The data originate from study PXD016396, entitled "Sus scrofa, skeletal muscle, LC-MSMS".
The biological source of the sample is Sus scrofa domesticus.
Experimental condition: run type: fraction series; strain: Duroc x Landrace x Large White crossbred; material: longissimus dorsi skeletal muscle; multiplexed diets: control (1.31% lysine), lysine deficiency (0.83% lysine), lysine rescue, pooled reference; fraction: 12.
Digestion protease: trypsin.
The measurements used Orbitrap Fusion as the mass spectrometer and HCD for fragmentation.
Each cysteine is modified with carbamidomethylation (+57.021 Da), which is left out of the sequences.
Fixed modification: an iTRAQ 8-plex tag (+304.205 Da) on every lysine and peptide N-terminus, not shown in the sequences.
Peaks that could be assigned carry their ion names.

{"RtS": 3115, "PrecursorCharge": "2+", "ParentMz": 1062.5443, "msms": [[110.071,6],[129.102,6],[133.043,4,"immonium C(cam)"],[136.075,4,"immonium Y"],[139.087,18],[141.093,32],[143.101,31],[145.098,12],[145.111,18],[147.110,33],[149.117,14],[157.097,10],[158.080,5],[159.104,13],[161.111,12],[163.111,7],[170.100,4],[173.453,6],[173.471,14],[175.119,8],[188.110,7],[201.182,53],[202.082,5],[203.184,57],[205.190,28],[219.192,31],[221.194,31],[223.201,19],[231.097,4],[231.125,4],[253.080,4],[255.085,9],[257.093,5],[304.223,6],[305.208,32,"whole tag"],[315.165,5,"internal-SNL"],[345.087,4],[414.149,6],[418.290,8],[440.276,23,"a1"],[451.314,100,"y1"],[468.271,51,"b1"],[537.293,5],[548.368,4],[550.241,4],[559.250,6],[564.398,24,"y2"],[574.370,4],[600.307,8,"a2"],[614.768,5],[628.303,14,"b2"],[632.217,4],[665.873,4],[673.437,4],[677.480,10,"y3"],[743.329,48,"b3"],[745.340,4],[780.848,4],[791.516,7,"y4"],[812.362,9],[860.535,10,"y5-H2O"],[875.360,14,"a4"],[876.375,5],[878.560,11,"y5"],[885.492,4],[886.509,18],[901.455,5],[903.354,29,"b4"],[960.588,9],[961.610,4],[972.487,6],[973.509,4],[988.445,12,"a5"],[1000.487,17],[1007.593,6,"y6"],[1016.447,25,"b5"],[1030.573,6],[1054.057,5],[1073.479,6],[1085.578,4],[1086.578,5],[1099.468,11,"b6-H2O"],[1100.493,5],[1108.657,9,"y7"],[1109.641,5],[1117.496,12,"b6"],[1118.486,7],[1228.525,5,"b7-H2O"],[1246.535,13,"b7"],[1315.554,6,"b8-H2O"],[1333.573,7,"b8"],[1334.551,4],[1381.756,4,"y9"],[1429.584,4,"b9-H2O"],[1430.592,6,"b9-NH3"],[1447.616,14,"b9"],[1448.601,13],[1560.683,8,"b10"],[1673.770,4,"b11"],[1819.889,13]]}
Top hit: YCDCLTESNLIK
ID confidence: high
Modifications: only the fixed ones; Theoretical neutral mass: 2123.0852 Da; Precursor error: -5.3 ppm; Matched intensity: 42%; Cleavages seen: 11 of 11; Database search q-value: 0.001; Organism: Sus scrofa; Order not fixed by the main ion series: none